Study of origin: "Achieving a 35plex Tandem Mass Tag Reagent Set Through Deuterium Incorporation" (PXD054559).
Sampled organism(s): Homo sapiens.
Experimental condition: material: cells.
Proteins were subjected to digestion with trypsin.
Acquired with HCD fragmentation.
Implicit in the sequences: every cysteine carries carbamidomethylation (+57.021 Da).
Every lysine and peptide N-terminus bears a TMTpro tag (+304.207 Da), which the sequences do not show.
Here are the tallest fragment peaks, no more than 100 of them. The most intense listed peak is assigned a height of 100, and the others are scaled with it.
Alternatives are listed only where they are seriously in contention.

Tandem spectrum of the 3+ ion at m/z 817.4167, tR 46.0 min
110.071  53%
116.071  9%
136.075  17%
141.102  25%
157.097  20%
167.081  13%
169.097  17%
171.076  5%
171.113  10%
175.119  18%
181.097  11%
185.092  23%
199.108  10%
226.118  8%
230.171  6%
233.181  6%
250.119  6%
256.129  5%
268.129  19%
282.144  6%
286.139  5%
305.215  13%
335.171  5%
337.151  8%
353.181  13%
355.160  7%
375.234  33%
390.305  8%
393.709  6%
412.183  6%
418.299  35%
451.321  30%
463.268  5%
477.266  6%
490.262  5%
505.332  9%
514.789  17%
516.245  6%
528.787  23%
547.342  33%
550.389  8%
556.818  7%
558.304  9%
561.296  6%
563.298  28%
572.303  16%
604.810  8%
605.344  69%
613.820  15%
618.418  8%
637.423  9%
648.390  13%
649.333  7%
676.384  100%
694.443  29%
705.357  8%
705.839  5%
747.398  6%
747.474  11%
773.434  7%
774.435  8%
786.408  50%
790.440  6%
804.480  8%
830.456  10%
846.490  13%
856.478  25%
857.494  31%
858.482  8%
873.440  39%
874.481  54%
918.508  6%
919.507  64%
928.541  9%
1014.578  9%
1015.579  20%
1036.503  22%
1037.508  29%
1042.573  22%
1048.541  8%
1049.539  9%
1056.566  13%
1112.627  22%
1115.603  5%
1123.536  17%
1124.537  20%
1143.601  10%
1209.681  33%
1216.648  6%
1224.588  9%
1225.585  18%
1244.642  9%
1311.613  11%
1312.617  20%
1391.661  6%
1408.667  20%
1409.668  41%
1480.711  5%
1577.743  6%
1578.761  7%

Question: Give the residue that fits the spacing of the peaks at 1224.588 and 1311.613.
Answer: The distance between the peaks is 87.025, which fits the residue mass of serine (S), 87.032.

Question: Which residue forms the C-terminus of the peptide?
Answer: Arginine, i.e. R.

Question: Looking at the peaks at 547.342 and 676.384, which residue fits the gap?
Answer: Taking the difference yields 129.042, in agreement with glutamate (E), residue mass 129.043.

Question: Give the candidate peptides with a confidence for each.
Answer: LEEPTPAPSTSYSPQADSLR
ID confidence: high, 99%

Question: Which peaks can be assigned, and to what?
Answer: 136.08 (immonium Y), 175.12 (y1), 256.13 (int APS), 268.13 (int PST-H2O), 286.14 (int PST), 305.22 (cleaved tag), 353.18 (int PAPS), 375.23 (y3), 390.31 (a1), 393.71 (y7++), 412.18 (int PQAD), 418.30 (b1), 490.26 (y4), 547.34 (b2), 561.30 (y5), 648.39 (a3), 676.38 (b3), 773.43 (b4), 786.41 (y7), 846.49 (a5), 856.48 (b5-H2O), 873.44 (y8), 874.48 (b5), 1014.58 (a7), 1036.50 (y9), 1042.57 (b7), 1123.54 (y10), 1124.54 (y10 M+1), 1224.59 (y11), 1311.61 (y12), 1408.67 (y13)

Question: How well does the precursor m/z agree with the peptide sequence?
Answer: Expected m/z 817.4172; deviation -0.6 ppm.

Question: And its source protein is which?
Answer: Tight junction protein 1 (TJP1, Q07157), residues 956 to 975.

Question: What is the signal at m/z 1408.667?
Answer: The annotation at m/z 1408.667 is y13, which stands for the last 13 residues (PSTSYSPQADSLR), charge 1+.

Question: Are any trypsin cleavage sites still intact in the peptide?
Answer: Zero missed sites.